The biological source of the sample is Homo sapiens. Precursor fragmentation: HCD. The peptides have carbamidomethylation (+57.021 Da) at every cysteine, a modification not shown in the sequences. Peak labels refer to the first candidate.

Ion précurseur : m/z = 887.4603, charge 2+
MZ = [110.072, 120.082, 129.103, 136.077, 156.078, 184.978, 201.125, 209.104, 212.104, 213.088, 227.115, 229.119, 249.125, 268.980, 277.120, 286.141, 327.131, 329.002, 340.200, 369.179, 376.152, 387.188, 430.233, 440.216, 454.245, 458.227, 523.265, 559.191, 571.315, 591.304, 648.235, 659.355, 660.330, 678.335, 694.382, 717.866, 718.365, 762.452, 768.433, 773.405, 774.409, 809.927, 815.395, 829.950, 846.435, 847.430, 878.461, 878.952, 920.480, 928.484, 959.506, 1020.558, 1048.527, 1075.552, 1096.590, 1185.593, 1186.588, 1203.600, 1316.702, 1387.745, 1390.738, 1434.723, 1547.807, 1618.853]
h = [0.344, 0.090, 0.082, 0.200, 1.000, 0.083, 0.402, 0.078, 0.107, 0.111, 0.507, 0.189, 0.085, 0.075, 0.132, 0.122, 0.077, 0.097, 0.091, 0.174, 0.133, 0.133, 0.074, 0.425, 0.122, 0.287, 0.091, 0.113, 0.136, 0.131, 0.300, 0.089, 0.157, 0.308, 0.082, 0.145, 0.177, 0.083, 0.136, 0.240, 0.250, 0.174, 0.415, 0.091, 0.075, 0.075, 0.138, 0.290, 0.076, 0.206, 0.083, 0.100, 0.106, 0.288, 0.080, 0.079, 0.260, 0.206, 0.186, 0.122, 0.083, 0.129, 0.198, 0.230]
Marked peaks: 156.078 y1 | 227.115 y2 | 340.200 y3 | 454.245 y4 | 591.304 y5 | 678.335 y6 | 815.395 y7 | 928.484 y8 | 1075.552 y9 | 1203.600 y10 | 1316.702 y11 | 1387.745 y12 | 773.405 y14++ | 829.950 y15++ | 229.119 b2 | 286.141 b3 | 387.188 b4 | 458.227 b5 | 571.315 b6 | 846.435 b8 | 1096.590 b10 | 1434.723 b13 | 717.866 b13++ | 1547.807 b14 | 774.409 b14++ | 1618.853 b15 | 809.927 b15++ | 209.104 y2-H2O | 660.330 y6-H2O | 1185.593 y10-H2O | 1186.588 y10-NH3 | 369.179 b4-H2O | 440.216 b5-H2O | 201.125 a2 | 430.233 a5 | 878.461 precursor-H2O++ | 878.952 precursor-NH3++ | 110.072 immonium H | 120.082 immonium F | 718.365 b13++ isotope
Candidate: DIGTAIQFLHSHNIAH
How sure: very high
Formula: C79H120N24O23 | Precursor error: +5.8 ppm | Intensity explained: 77% | Observed mass: 1772.906 Da